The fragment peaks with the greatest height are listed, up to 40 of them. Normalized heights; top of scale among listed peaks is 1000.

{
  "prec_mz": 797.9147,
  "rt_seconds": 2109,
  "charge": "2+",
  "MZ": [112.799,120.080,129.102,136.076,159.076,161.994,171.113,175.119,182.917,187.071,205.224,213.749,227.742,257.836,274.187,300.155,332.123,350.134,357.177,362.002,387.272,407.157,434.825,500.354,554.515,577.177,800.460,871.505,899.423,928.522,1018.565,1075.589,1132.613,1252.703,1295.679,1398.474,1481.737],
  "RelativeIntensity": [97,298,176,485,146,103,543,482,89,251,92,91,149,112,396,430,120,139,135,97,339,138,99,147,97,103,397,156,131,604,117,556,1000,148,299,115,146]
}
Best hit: LGEYGFQNE[+57.0215]LIVR
Certainty: moderate
Peak annotations: 120.080 is immonium F, 136.076 is immonium Y, 159.076 is internal GE-CO, 171.113 is b2, 175.119 is y1, 187.071 is internal GE, 274.187 is y2, 300.155 is b3, 332.123 is internal GEY-H2O, 350.134 is internal GEY, 387.272 is y3, 407.157 is internal GEYG, 500.354 is y4, 800.460 is y6, 928.522 is y7, 1075.589 is y8, 1132.613 is y9, 1295.679 is y10, 1481.737 is y12

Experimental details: The sample was digested using trypsin. Which instrument? Q Exactive.